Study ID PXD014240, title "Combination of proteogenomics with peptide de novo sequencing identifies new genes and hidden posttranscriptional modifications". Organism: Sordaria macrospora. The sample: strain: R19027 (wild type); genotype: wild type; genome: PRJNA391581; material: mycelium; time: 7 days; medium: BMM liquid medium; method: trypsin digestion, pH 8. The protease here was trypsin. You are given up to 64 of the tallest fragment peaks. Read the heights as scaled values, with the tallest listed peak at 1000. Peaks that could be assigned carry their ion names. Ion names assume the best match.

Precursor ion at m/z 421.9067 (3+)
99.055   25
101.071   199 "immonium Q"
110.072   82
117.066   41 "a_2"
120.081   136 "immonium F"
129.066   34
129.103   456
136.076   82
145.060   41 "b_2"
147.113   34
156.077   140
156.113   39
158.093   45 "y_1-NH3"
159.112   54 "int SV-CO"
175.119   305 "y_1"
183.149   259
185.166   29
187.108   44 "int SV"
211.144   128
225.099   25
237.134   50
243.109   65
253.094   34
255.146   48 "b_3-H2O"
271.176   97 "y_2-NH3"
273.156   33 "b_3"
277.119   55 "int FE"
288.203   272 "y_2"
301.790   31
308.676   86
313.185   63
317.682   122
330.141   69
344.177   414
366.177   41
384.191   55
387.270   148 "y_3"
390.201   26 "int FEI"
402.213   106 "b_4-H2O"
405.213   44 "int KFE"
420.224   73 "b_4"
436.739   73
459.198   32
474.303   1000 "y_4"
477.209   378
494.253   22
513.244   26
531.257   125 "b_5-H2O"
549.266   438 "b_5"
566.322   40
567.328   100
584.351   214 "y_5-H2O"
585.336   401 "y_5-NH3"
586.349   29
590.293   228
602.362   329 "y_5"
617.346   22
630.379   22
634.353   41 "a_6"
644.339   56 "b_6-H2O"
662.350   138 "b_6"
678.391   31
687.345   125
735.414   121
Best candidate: GSKFEIQSVLR (prob. 99%)
Modified residues: none | Molecular formula: C56H94N16O17 | Calculated monoisotopic mass: 1262.6983 Da | Precursor mass error: -0.0 ppm | Matched intensity: 56% | Backbone bonds with an ion: 9 of 10 | From protein: J domain-containing protein (SMACR_07415, A0A8S8ZLT3) | Location: 411-421 | Observed mass: 1262.698 Da | Residues the ladder does not order: G1-S2